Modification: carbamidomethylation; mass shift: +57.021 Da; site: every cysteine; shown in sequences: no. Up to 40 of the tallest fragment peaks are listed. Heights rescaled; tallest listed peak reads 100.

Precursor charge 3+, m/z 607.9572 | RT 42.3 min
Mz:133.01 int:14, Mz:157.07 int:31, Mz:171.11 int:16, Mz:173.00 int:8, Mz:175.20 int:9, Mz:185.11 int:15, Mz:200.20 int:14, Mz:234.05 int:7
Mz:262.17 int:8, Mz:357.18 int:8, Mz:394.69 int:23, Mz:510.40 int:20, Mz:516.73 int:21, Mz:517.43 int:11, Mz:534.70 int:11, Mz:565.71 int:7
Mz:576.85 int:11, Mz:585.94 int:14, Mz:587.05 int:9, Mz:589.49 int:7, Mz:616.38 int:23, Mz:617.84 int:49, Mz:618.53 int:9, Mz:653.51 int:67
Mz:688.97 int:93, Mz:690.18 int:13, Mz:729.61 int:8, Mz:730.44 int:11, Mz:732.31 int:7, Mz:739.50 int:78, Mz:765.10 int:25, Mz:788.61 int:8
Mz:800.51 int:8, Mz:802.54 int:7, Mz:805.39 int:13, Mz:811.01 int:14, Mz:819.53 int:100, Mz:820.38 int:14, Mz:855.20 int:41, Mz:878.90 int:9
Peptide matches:
  LACTAASDEDLACLRR [0.99]
Formula: C72H124N24O27S2; Calculated monoisotopic mass: 1820.8509 Da; Precursor error: -0.6 ppm; Matched intensity: 63%; Cleavages seen: 9 of 15; Order not fixed by the main ion series: S7-D8, E9-D10, L11-R15
Ions assigned: 819.53 y14^2+; 688.97 y12^2+; 739.50 y13^2+; 653.51 y11^2+; 617.84 y10^2+; 855.20 y15^2+; 157.07 a2 or y1-H2O; 394.69 y6^2+; 516.73 y8^2+; 185.11 b2; 730.44 y13-H2O^2+; 175.20 y1; 788.61 y6

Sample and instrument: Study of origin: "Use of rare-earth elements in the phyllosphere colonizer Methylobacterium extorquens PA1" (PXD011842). The sample analysed here came from Methylorubrum extorquens PA1. Sample details: strain: PA1; material: bacterial cells. The sample was digested using trypsin. Tandem mass spectra were obtained on Orbitrap Fusion by means of HCD fragmentation. Fragments were measured at unit resolution, so match them within 0.5 m/z.